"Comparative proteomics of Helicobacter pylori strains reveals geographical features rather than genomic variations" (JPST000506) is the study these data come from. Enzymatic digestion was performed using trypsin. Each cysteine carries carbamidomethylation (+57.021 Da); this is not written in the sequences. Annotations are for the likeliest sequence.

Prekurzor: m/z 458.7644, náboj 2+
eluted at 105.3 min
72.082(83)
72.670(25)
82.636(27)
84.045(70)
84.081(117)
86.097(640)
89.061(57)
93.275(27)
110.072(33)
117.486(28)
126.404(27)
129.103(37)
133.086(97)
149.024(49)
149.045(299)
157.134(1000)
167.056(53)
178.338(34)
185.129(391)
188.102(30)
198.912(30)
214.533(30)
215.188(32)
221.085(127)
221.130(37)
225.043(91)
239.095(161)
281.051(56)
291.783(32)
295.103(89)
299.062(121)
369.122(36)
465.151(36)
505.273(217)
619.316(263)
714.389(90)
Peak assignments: y(4) at 505.273, y(5) +N at 619.316, b(2) +AI at 185.129, y(6)-H2O at 714.389, a(2) at 157.134, imm Q-NH3 at 84.045, imm L/I at 86.097
Rank 1: AILNTTQR (confidence 90%)
Chemical formula: C38H69N13O13
Calculated mass: 915.5138 Da
Precursor mass error: +0.5 ppm
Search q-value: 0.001
Protein's organism: Helicobacter pylori
Neutral mass: 915.514 Da